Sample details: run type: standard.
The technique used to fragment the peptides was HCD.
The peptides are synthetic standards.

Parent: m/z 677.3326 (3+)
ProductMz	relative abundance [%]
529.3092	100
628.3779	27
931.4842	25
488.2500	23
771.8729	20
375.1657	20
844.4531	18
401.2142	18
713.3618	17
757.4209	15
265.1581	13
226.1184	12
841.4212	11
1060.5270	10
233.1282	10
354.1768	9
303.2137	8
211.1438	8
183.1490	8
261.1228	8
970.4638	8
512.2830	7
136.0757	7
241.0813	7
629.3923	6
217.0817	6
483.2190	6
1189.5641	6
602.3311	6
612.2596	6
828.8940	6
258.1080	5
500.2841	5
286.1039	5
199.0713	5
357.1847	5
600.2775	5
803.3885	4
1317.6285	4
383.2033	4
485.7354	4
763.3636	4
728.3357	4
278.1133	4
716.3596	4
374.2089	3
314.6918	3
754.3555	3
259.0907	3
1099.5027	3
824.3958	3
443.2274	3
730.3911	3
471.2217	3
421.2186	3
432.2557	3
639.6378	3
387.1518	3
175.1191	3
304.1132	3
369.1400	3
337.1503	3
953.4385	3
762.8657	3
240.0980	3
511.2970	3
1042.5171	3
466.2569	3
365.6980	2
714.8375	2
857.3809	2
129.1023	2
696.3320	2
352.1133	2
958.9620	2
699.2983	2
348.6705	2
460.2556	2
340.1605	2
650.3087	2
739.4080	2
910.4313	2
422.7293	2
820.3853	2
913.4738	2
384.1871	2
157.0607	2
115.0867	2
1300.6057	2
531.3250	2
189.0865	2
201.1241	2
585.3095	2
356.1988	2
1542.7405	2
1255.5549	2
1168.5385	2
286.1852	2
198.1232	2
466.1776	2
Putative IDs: {"LPYNPQQEESSEVPERK": "99%"}
PTMs: none
Monoisotopic mass: 2028.9752 Da
Matched intensity: 85%
Observed mass: 2028.976 Da
Identified fragments:
303.2137 y_2+
432.2557 y_3+
529.3092 y_4+
265.1581 y_4++
628.3779 y_5+
314.6918 y_5++
757.4209 y_6+
844.4531 y_7+
422.7293 y_7++
931.4842 y_8+
1060.5270 y_9+
1189.5641 y_10+
1317.6285 y_11+
1542.7405 y_13+
771.8729 y_13++
828.8940 y_14++
910.4313 y_15++
958.9620 y_16++
639.6378 y_16+++
211.1438 b_2+
374.2089 b_3+
488.2500 b_4+
713.3618 b_6+
841.4212 b_7+
970.4638 b_8+
1099.5027 b_9+
129.1023 y_1-H2O+
286.1852 y_2-NH3+
511.2970 y_4-H2O+
512.2830 y_4-NH3+
739.4080 y_6-H2O+
913.4738 y_8-H2O+
1042.5171 y_9-H2O+
1300.6057 y_11-NH3+
650.3087 y_11-H2O++
714.8375 y_12-NH3++
762.8657 y_13-H2O++
763.3636 y_13-NH3++
820.3853 y_14-NH3++
356.1988 b_3-H2O+
471.2217 b_4-NH3+
696.3320 b_6-NH3+
824.3958 b_7-NH3+
953.4385 b_8-NH3+
1255.5549 b_11-H2O+
183.1490 a_2+
460.2556 a_4+
189.0865 ES-CO internal
198.1232 PQ-CO internal
199.0713 ES-H2O internal
217.0817 ES internal
226.1184 PQ internal
233.1282 PY-CO internal
240.0980 QE-H2O internal
241.0813 EE-H2O internal
258.1080 QE internal
259.0907 EE internal
261.1228 PY internal
278.1133 YN internal
286.1039 ESS-H2O internal
304.1132 ESS internal
340.1605 NPQ internal
354.1768 PQQ internal
369.1400 QEE-H2O internal
375.1657 PYN internal
383.2033 PER internal
387.1518 QEE internal
483.2190 PQQE internal
600.2775 PYNPQ internal
612.2596 PQQEE internal
699.2983 PQQEES internal
728.3357 PYNPQQ internal
136.0757 imm(Y)